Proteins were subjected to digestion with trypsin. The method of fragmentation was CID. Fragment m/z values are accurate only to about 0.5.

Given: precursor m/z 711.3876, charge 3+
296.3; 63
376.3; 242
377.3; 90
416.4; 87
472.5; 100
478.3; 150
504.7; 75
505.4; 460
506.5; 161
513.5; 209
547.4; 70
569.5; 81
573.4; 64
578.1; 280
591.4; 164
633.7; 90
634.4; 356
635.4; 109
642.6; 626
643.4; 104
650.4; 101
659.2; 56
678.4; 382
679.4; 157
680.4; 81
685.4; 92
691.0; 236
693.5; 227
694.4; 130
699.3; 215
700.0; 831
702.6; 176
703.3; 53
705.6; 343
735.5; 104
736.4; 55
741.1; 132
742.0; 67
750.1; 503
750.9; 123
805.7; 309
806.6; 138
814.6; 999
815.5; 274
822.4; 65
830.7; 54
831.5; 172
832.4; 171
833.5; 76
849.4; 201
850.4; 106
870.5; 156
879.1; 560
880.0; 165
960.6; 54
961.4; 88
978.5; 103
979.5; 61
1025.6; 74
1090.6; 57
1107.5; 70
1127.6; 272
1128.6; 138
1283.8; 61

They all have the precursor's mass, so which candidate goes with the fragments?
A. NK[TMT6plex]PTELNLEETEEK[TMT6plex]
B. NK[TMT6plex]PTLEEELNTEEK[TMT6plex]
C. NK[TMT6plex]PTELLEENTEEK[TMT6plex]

C, peptide NK[TMT6plex]PTELLEENTEEK[TMT6plex].

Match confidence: secure
Fragment matches:
  376.3 y1
  472.5 b2
  505.4 y2
  506.5 y2 isotope
  513.5 b7++
  569.5 b3 or b8-NH3++
  578.1 b8++
  634.4 y3
  635.4 y3 isotope
  642.6 b9++
  699.3 b10++
  705.6 prec-H2O+++
  735.5 y4
  736.4 y4 isotope
  741.1 b11-H2O++
  750.1 b11++
  805.7 b12-H2O++
  814.6 b12++
  849.4 y5
  850.4 y5 isotope
  879.1 b13++
  960.6 y6-H2O
  961.4 y6-NH3
  978.5 y6
  979.5 y6 isotope
  1025.6 b7
  1090.6 y7-NH3
  1107.5 y7
  1283.8 b9